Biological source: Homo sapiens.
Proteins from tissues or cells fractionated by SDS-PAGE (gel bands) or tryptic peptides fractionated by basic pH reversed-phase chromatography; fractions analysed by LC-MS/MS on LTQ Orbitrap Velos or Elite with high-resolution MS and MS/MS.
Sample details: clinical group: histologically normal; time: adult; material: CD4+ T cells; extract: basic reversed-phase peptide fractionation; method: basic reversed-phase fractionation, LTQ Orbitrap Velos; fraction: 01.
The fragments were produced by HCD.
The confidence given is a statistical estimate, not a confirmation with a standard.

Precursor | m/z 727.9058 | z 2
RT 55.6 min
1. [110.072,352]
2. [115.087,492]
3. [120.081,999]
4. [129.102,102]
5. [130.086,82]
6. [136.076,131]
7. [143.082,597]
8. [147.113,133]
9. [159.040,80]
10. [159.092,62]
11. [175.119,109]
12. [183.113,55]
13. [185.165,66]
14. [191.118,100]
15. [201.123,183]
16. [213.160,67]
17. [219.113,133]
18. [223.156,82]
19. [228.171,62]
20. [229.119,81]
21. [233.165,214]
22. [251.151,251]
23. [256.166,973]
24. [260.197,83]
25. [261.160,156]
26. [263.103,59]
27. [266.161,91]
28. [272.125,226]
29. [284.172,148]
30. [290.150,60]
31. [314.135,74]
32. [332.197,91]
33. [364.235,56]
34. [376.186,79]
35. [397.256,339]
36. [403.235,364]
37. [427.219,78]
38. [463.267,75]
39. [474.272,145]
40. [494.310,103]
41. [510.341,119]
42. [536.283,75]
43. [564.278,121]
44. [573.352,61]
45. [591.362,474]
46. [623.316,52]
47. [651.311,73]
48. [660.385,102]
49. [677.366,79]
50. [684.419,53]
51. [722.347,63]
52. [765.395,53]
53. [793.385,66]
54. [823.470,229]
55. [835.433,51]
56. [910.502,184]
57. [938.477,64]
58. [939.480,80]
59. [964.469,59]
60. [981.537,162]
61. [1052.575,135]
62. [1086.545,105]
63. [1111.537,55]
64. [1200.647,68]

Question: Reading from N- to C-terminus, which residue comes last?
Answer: Lysine (K).

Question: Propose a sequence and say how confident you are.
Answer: (carb)-VLFAASPSELHLK (0.99)

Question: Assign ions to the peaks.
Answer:
120.081	imm. F
256.166	b(2)
143.082	b(1)
115.087	a(1)
403.235	b(3)
110.072	imm. H
397.256	y(3)
251.151	int LH
823.470	y(7)
272.125	int SPS
233.165	int LF-CO
910.502	y(8)
981.537	y(9)
261.160	int LF
474.272	b(4)
1052.575	y(10)
219.113	int FA
147.113	y(1)
564.278	int PSELH
510.341	y(4)
129.102	y(1)-H2O
191.118	int FA-CO
332.197	int LFA
260.197	y(2)
223.156	int LH-CO
130.086	y(1)-NH3
677.366	int PSELHL
427.219	int PSEL
314.135	int PSE
228.171	a(2)
290.150	int FAA
364.235	int LHL

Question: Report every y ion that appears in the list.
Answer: y1, y2, y3, y4, y7, y8, y9 and y10.

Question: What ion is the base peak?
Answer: m/z 120.081 is labelled imm. F, which refers to the immonium ion of phenylalanine.